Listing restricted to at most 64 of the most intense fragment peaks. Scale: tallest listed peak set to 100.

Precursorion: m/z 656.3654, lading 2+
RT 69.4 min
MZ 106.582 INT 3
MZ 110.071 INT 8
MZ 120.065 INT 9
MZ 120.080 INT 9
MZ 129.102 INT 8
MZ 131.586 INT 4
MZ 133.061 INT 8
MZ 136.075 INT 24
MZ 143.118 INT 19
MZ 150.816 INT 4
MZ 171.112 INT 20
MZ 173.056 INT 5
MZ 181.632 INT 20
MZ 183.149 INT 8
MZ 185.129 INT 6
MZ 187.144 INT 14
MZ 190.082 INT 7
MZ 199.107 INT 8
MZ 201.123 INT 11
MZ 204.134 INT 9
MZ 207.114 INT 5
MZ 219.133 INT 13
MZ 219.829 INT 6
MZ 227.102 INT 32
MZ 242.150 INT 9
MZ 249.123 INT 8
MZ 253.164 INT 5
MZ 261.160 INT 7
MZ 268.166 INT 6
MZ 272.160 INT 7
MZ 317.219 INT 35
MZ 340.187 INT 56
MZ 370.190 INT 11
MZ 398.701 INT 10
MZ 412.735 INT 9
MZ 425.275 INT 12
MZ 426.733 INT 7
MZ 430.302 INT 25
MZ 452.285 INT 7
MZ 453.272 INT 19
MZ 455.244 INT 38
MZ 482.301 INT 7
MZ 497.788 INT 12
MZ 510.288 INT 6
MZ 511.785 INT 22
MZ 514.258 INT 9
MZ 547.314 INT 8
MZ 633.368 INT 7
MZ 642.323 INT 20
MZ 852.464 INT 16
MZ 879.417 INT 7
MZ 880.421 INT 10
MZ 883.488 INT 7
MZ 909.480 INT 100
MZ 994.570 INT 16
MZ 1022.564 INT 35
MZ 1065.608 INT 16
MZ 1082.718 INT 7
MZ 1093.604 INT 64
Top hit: IREDQPLGIAVT
Assignment confidence: 99%
Close rivals: -
Elemental formula: C57H98N16O19; Explained intensity: 53%; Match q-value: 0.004; Protein match: Large ribosomal subunit protein uL5c (RPL5, O04603); Residues: 134-145; Neutral mass: 1310.716 Da; Specificity: one end was not made by the enzyme; Order not fixed by the main ion series: I1-D4
Assignments: [(120.065, "y1"), (143.118, "int LG-CO"), (171.112, "int LG"), (185.129, "int IA"), (201.123, "y2-H2O"), (219.133, "y2"), (242.150, "int GIA"), (253.164, "b2-NH3"), (268.166, "int PLG"), (272.160, "y3-H2O"), (370.190, "b6^2+"), (426.733, "b7^2+"), (452.285, "int PLGIA"), (455.244, "b8^2+"), (511.785, "b9^2+"), (514.258, "b4"), (547.314, "b10^2+"), (642.323, "b5"), (852.464, "b7"), (909.480, "b8"), (994.570, "a9"), (1022.564, "b9"), (1065.608, "a10"), (1093.604, "b10")]

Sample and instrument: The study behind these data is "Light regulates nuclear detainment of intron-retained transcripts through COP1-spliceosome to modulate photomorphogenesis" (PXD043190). Sample origin: Arabidopsis thaliana. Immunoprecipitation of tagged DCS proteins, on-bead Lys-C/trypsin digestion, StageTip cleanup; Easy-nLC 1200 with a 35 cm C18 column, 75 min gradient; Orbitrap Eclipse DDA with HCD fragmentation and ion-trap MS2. Recorded for this sample: genotype: DCS1 overexpression (YFP tag); treatment: immunoprecipitation bait DCS1 (YFP tag). Digestion of the proteins employed trypsin. Fragmentation used: HCD.